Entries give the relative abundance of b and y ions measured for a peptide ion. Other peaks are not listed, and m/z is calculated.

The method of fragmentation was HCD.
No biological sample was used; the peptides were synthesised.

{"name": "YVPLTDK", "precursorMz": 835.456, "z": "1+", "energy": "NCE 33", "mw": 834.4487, "mz": [147.113,262.140,263.139,360.192,363.187,476.271,573.324,672.393], "relInt": [4.00,7.00,6.00,3.00,29.00,7.00,100.00,3.00], "ion": ["y(1)+","y(2)+","b(2)+","b(3)+","y(3)+","y(4)+","y(5)+","y(6)+"]}

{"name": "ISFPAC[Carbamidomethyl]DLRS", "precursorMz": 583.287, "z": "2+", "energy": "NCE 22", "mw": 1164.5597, "mz": [201.123,262.151,348.192,375.235,409.695,445.245,483.229,490.262,516.282,526.745,530.766,650.293,721.330,791.339,818.383,965.451,1052.483], "relInt": [12.00,2.00,6.00,5.00,56.98,1.00,89.99,2.00,1.00,4.00,4.00,4.00,6.00,3.00,100.00,16.00,13.00], "ion": ["b(2)+","y(2)+","b(3)+","y(3)+","y(7)++","b(4)+","y(8)++","y(4)+","b(5)+","y(9)++","b(9)++","y(5)+","y(6)+","b(7)+","y(7)+","y(8)+","y(9)+"]}

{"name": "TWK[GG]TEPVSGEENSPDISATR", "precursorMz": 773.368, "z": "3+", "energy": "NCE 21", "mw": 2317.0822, "mz": [288.134,347.204,380.203,423.719,434.236,480.741,522.261,530.272,545.262,547.320,615.293,631.320,638.294,662.347,679.815,681.810,736.836,759.400,779.871,780.352,846.432,886.392,894.916,942.934,956.484,960.474,1015.985,1043.516,1072.493,1089.517,1100.537,1229.580,1275.581,1358.622,1362.613,1559.697], "relInt": [14.00,6.00,31.01,11.00,21.00,4.00,4.00,18.01,4.00,6.00,15.00,6.00,5.00,4.00,18.99,17.00,13.00,100.00,42.99,68.99,32.01,9.00,6.00,3.00,26.00,32.01,18.99,13.00,4.00,11.00,4.00,7.00,5.00,5.00,6.00,5.00], "ion": ["b(2)+","y(3)+","y(7)++","y(8)++","y(4)+","y(9)++","b(8)++","b(3)+","y(10)++","y(5)+","b(10)++","b(4)+","y(12)++","y(6)+","b(11)++","y(13)++","b(12)++","y(7)+","y(15)++","b(13)++","y(8)+","b(15)++","y(17)++","b(16)++","b(7)+","y(9)+","y(18)++","b(8)+","b(19)++","y(10)+","b(9)+","b(10)+","y(12)+","b(11)+","y(13)+","b(13)+"]}

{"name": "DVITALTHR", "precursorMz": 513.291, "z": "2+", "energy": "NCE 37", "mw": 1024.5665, "mz": [175.119,215.103,263.658,299.177,312.178,328.187,349.701,406.243,413.226,429.234,526.310,597.347,698.394,811.478], "relInt": [18.99,37.01,2.00,2.00,6.00,5.00,6.00,2.00,17.00,2.00,23.00,40.99,100.00,39.99], "ion": ["y(1)+","b(2)+","y(4)++","y(5)++","y(2)+","b(3)+","y(6)++","y(7)++","y(3)+","b(4)+","y(4)+","y(5)+","y(6)+","y(7)+"]}

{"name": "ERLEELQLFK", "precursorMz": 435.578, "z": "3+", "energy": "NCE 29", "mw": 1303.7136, "mz": [147.113,286.151,294.181,324.708,329.164,399.235,407.265,528.278,535.324,648.408,657.320,770.404,777.451,898.463], "relInt": [34.01,9.00,45.00,2.00,2.00,6.00,38.99,31.01,35.01,17.00,100.00,21.00,7.00,7.00], "ion": ["y(1)+","b(2)+","y(2)+","y(5)++","b(5)++","b(3)+","y(3)+","b(4)+","y(4)+","y(5)+","b(5)+","b(6)+","y(6)+","b(7)+"]}

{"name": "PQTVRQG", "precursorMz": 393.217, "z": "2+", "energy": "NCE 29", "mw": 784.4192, "mz": [204.098,226.119,327.166,360.199,459.267,560.315,688.374], "relInt": [2.00,23.00,4.00,6.00,14.00,100.00,83.01], "ion": ["y(2)+","b(2)+","b(3)+","y(3)+","y(4)+","y(5)+","y(6)+"]}

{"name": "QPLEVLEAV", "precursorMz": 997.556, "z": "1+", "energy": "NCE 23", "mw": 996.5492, "mz": [339.203,431.250,468.245,530.318,567.314,659.361,680.398,809.440,869.498,880.477], "relInt": [6.82,5.68,15.91,3.41,39.77,4.54,56.84,80.66,3.41,100.00], "ion": ["b(3)+","y(4)+","b(4)+","y(5)+","b(5)+","y(6)+","b(6)+","b(7)+","y(8)+","b(8)+"]}

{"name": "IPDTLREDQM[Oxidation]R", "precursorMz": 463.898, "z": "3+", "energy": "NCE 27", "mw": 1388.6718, "mz": [211.144,450.213,532.761,590.275,638.801], "relInt": [1.00,3.00,12.00,24.00,100.00], "ion": ["b(2)+","y(3)+","y(8)++","y(9)++","y(10)++"]}

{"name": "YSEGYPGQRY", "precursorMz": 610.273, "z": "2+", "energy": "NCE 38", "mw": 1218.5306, "mz": [251.103,310.661,338.182,437.167,466.241,523.262,620.315,783.378,840.400,969.442,1038.464,1056.474], "relInt": [9.00,7.00,3.00,3.00,2.00,10.00,100.00,7.00,31.01,18.99,2.00,18.99], "ion": ["b(2)+","y(5)++","y(2)+","b(4)+","y(3)+","y(4)+","y(5)+","y(6)+","y(7)+","y(8)+","b(9)+","y(9)+"]}

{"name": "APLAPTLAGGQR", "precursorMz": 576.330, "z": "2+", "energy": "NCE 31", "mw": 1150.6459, "mz": [169.097,175.119,282.181,353.218,400.225,417.220,435.743,488.258,540.812,601.342,702.389,799.442,870.479,983.563], "relInt": [17.00,3.00,37.99,29.00,15.00,4.00,5.00,7.00,11.00,4.00,5.00,100.00,24.00,13.00], "ion": ["b(2)+","y(1)+","b(3)+","b(4)+","y(8)++","y(4)+","y(9)++","y(5)+","y(11)++","y(6)+","y(7)+","y(8)+","y(9)+","y(10)+"]}

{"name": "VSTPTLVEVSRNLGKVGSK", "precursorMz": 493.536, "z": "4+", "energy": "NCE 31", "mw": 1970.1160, "mz": [147.113,187.108,234.145,291.166,382.231,390.235,425.246,458.268,479.793,486.256,495.963,523.309,529.646,561.997,572.844,595.679,599.340,637.365,686.899,698.408,743.441,793.965,842.491], "relInt": [7.00,13.00,2.00,10.00,3.00,8.00,3.00,6.00,2.00,2.00,2.00,12.00,4.00,100.00,22.00,16.00,2.00,50.98,42.99,1.00,29.00,27.00,20.00], "ion": ["y(1)+","b(2)+","y(2)+","y(3)+","y(11)+++","y(4)+","y(12)+++","y(13)+++","y(9)++","b(5)+","y(14)+++","y(10)++","y(15)+++","y(16)+++","y(11)++","y(17)+++","b(6)+","y(12)++","y(13)++","b(7)+","y(14)++","y(15)++","y(16)++"]}

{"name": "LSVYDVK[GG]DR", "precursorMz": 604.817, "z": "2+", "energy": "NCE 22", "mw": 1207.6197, "mz": [175.119,201.123,290.146,300.192,455.225,463.255,504.759,532.284,548.275,578.282,631.352,677.350,746.379,909.442,919.488,1008.511,1034.515,1095.543], "relInt": [5.00,21.00,9.00,11.00,14.00,7.00,64.01,26.00,29.00,10.00,23.00,4.00,56.98,100.00,5.00,30.00,4.00,13.00], "ion": ["y(1)+","b(2)+","y(2)+","b(3)+","y(6)++","b(4)+","y(7)++","y(3)+","y(8)++","b(5)+","y(4)+","b(6)+","y(5)+","y(6)+","b(7)+","y(7)+","b(8)+","y(8)+"]}